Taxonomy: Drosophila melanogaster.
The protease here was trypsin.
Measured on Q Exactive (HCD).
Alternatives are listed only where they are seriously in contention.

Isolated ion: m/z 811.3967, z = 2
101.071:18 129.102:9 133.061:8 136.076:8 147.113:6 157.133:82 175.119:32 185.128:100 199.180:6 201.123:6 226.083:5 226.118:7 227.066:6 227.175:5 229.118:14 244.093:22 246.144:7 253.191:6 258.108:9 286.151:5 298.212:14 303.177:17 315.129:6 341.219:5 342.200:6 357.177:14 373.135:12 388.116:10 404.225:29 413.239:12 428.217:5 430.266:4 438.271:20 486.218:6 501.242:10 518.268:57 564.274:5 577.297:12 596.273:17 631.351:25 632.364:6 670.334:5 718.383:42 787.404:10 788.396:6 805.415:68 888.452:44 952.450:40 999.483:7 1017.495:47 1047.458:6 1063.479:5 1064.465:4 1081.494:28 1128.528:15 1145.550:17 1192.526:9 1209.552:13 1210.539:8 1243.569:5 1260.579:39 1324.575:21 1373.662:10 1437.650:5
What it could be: {"ALLDQEM[Oxidation]SSINTQR": "99%"}
Modified residues: oxidation on M7; Theoretical neutral mass: 1620.7777 Da; Share of listed intensity explained: 84%; Cleavages seen: 12 of 13; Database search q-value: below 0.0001; Source protein: GH10002p (Dmel\CG6013, Q9VE08); Residues: 71-84; Measured neutral mass: 1620.779 Da; Order not fixed by the main ion series: A1-L2
Ions assigned: 185.13 is b2, 157.13 is a2, 805.42 is y7, 518.27 is y4, 1017.50 is y9-CH4SO, 888.45 is y8-CH4SO, 718.38 is y6, 952.45 is y8, 1260.58 is y11-CH4SO, 175.12 is y1, 404.23 is y3, 1081.49 is y9, 631.35 is y5, 244.09 is int. DQ, 1324.58 is y11, 101.07 is immonium Q, 596.27 is y10-H2O^2, 303.18 is y2, 1145.55 is y10-CH4SO, 298.21 is b3, 357.18 is int. LDQ, 229.12 is int. LD, 1209.55 is y10, 413.24 is b4, 373.14 is int. DQE, 1373.66 is y12-CH4SO, 501.24 is y4-NH3, 787.40 is y7-H2O, 1192.53 is y10-NH3, 258.11 is int. QE, 201.12 is int. SI, 199.18 is int. LL-CO, 342.20 is int. LLD, 486.22 is int. LDQE, 670.33 is b6, 1063.48 is y9-H2O, 227.18 is int. LL, 1437.65 is y12, 286.15 is y2-NH3, 1064.47 is y9-NH3